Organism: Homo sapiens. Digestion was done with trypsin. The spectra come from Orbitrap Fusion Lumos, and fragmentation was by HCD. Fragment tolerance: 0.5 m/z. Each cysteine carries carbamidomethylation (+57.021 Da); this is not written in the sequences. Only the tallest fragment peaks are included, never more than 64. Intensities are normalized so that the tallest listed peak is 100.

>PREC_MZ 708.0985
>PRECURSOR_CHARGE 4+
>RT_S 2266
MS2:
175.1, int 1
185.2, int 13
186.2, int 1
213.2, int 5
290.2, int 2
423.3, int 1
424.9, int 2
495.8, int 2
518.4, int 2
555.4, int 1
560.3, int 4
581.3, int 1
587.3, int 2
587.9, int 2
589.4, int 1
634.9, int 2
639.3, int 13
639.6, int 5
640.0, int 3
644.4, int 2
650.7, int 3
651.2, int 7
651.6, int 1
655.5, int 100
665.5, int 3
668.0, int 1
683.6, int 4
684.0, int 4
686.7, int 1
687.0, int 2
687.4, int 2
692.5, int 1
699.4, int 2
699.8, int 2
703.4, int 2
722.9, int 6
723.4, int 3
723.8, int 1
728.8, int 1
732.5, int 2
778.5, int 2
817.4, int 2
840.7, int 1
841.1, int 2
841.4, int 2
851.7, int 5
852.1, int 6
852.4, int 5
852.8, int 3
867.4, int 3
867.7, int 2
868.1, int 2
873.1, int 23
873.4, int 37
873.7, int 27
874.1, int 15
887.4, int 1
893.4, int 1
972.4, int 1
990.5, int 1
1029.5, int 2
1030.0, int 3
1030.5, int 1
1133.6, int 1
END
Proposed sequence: VLPGM[Oxidation]HHPIQMKPADSEKNNAVEDR
Reliability: weak, 55%
Not ruled out: VLPGMHHPIQM[Oxidation]KPADSEKNNAVEDR (weak, 40%)
The site of the modification is ambiguous.
Protein match: CUGBP Elav-like family member 1 (CELF1, Q92879)
Residues: 84-108
Species: Homo sapiens
Measured neutral mass: 2828.365 Da
Peaks accounted for (top candidate):
ion	m/z
a2	185.2
b2	213.2
y11²⁺	639.3
b6	651.2
y13²⁺	722.9
y7	817.4
y15²⁺	852.4
y23³⁺	873.4